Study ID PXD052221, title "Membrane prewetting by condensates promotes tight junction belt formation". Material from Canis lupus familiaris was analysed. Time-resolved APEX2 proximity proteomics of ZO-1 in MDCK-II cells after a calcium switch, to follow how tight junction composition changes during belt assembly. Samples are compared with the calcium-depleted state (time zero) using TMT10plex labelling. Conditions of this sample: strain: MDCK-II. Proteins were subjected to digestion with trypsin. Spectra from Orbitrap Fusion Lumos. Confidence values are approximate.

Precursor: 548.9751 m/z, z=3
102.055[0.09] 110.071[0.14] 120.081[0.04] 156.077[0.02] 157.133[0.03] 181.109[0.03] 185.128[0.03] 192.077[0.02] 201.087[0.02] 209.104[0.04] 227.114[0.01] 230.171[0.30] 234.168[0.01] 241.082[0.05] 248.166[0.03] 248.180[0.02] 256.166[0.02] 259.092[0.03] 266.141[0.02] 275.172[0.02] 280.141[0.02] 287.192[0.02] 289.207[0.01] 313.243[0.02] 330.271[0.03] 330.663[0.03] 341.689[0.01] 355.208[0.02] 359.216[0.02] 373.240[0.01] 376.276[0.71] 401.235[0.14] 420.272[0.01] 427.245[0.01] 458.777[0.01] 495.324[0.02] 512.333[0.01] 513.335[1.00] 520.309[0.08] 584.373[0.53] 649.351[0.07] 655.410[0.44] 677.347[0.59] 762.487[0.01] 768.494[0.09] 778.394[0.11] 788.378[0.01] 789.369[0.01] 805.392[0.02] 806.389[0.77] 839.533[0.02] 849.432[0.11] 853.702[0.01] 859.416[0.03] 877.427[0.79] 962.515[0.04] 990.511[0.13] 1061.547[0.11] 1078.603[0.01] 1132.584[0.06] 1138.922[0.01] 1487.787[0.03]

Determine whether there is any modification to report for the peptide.
Yes. On the peptide: a TMT 6/10/11-plex tag on the N-terminus and a TMT 6/10/11-plex tag on K11.

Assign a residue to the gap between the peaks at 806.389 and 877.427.
The match is alanine (A): gap 71.038, residue mass 71.037.

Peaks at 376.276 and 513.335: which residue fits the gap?
Peak-to-peak difference 137.059; matches histidine (H), residue mass 137.059.

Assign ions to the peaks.
y1 +K(tmt) 376.276 | y2 +H 513.335 | y3 +A 584.373 | y4 +A 655.410 | y5 +L 768.494 | y6 +A 839.533 | y6++ 420.272 | b1 +(tmt)-G 287.192 | b2 +N 401.235 | b4 +FE 677.347 | b5 +E 806.389 | b6 +A 877.427 | b7 +L 990.511 | b8 +A 1061.547 | b9 +A 1132.584 | y2-H2O 495.324 | b5-H2O 788.378 | b5-NH3 789.369 | b6-H2O 859.416 | a2 373.240 | a3 520.309 | a4 649.351 | a5 778.394 | a6 849.432 | a7 962.515 | int. AL-CO 157.133 | int. AH-CO 181.109 | int. AL 185.128 | int. EA 201.087 | int. AH 209.104 | int. EE-H2O 241.082 | int. ALA 256.166 | int. EE 259.092 | int. AAH 280.141 | E immonium 102.055 | H immonium 110.071 | F immonium 120.081 | cleaved tag 230.171

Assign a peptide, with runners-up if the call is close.
(tmt)-GNFEEALAAHK(tmt)
How sure: high, 99%

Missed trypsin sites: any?
There are none.

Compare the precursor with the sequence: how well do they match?
The calculated m/z equals 548.9752; accordingly, the error equals -0.1 ppm.

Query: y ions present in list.
y1, y2, y3, y4, y5 and y6.

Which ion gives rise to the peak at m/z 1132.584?
The peak at m/z 1132.584 comes from b9, that is, the first 9 residues (GNFEEALAA), charge 1+.